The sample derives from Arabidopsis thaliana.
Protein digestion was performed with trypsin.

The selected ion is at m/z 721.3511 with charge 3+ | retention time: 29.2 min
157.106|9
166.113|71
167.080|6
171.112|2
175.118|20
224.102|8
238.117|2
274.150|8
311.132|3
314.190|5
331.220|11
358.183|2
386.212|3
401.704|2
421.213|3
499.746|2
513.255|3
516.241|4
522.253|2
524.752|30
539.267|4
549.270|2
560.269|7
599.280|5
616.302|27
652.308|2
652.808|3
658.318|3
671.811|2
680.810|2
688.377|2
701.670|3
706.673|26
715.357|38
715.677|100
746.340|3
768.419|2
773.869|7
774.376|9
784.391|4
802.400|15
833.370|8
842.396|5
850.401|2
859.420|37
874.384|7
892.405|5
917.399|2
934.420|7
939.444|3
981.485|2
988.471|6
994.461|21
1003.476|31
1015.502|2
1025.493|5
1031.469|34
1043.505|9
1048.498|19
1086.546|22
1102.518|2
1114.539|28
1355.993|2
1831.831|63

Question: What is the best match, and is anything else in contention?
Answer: RQTTEVSGPSAPTSSETDRR
Confidence: very high

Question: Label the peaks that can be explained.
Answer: 157.106 y1-18; 166.113 y2^2; 175.118 y1; 274.150 y4^2; 314.190 y2-17; 331.220 y2; 386.212 b3; 401.704 b7^2; 421.213 b8-18^2; 513.255 b10-18^2; 516.241 y9-17^2; 522.253 b10^2; 524.752 y9^2; 549.270 b11-17^2; 560.269 y10^2; 599.280 b5-17; 616.302 b5; 652.308 y12^2; 652.808 y12^2 M+1; 658.318 y5-18; 671.811 y13-18^2; 715.357 precursor-18^3; 715.677 precursor-17^3; 746.340 y6-17; 773.869 y15^2; 774.376 y15^2 M+1; 784.391 b7-18; 802.400 b7; 833.370 y7-17; 842.396 b8-17; 850.401 y7; 859.420 b8; 934.420 y8-17; 939.444 y18^2; 994.461 b19^2; 1003.476 y19^2; 1025.493 b10-18; 1031.469 y9-17; 1043.505 b10; 1048.498 y9; 1086.546 a11; 1102.518 y10-17; 1114.539 b11; 1831.831 b18

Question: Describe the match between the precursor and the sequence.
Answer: That is an error of -2.1 ppm, since the calculated m/z is 721.3526.

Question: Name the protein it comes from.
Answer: Eukaryotic translation initiation factor 3 subunit A (TIF3A1, Q9LD55), residues 902 to 921 (other genes whose proteins hold it: 3).

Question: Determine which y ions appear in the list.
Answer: y1, y2, y4, y7, y9, y10, y12, y15, y18 and y19.